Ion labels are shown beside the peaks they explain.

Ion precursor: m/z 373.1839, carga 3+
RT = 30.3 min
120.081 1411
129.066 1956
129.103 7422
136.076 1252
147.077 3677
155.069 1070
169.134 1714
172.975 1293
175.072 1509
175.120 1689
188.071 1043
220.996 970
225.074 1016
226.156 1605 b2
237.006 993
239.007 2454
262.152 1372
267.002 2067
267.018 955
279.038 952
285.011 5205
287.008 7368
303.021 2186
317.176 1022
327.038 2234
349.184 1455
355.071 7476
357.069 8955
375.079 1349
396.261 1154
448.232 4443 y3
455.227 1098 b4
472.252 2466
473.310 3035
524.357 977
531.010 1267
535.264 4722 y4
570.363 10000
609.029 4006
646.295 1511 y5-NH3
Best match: KPNDQSSRW (90%)
Elemental formula: C47H72N16O16
Precursor mass error: -1.2 ppm
Backbone bonds with an ion: 4 of 8
Precursor neutral mass: 1116.530 Da
Order taken from the database: K1-P2, N3-D4, S7-W9

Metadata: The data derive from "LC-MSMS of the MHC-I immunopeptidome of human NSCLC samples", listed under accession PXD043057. Derived from Homo sapiens. The sample: material: lung tumor tissue; clinical group: non-small cell lung carcinoma; extract: MHC class I immunoprecipitation (W6/32), eluted peptides. A protease was not used on the sample before the peptides were measured. Mass spectrometer used: orbitrap.